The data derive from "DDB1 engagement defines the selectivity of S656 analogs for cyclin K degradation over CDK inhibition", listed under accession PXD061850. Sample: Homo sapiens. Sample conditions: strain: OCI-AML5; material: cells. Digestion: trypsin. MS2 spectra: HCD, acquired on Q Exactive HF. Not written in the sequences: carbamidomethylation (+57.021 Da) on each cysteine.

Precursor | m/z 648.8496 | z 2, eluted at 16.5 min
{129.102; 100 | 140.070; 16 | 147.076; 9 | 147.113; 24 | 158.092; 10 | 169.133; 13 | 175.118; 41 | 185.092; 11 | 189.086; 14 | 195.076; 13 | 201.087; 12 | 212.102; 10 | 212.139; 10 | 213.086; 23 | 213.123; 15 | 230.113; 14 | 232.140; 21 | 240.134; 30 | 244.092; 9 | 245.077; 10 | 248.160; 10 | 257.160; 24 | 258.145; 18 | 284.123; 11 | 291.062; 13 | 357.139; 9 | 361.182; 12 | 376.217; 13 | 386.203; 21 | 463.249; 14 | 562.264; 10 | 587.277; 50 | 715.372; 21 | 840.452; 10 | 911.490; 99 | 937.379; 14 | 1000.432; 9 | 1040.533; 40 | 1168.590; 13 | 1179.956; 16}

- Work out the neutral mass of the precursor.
  From (m/z − 1.00728) × 2 we get 1295.685 Da.

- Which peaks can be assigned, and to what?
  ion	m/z
y1+ +R	175.118
y2+ +G	232.140
y3+ +E	361.182
y5+ +PE	587.277
y6+ +K	715.372
y8+ +PV	911.490
y9+ +E	1040.533
y10+ +Q	1168.590
b2+ +KQ	257.160
b3+ +E	386.203
y1-NH3+	158.092
b2-NH3+	240.134

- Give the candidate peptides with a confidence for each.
    KQEPVKPEEGR [99%]

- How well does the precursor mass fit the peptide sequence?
  By calculation the m/z is 648.8490, which means an error of +1.0 ppm.

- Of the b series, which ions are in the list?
  b2 and b3.

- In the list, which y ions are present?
  y1, y2, y3, y5, y6, y8, y9 and y10.

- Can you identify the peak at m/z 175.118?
  Identity of m/z 175.118: y1+ - the last residue (R), charge 1+.